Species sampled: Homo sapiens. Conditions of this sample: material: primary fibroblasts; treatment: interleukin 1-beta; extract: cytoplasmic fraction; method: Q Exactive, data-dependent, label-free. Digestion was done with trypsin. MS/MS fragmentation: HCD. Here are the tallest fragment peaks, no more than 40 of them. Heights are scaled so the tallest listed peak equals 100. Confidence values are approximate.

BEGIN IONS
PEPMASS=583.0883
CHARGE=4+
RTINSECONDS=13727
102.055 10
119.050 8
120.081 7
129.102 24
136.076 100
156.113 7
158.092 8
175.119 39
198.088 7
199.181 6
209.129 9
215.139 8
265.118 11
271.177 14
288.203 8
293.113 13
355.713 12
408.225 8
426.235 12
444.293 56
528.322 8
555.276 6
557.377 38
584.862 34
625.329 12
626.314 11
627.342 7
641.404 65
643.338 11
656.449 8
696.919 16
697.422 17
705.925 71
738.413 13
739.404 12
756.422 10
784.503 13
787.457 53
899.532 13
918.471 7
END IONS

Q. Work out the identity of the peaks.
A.
  102.055 immonium E
  136.076 immonium Y
  158.092 y1-NH3
  175.119 y1
  198.088 b2-H2O
  265.118 int. YE-CO
  271.177 y2-NH3
  288.203 y2
  293.113 int. YE
  426.235 b4-NH3
  444.293 y4
  528.322 y9^2+
  555.276 b5-NH3
  557.377 y5
  584.862 y10^2+
  625.329 b6-H2O
  626.314 b6-NH3
  641.404 y11^2+
  643.338 b6
  656.449 y6
  696.919 y12-H2O^2+
  697.422 y12-H2O^2+ M+1
  705.925 y12^2+
  738.413 b7-H2O
  739.404 b7-NH3
  756.422 b7
  784.503 y7
  787.457 y13^2+
  899.532 y8

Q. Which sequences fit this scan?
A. QSKVEALYELLRDQVLGVLR (prob. 0.99)

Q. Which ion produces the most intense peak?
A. m/z 136.076 is labelled immonium Y, which refers to the immonium ion of tyrosine.

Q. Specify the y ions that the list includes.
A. y1, y2, y4, y5, y6, y7, y8, y9, y10, y11, y12 and y13.

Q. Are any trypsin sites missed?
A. The number of missed sites is 2: after K3 and R12.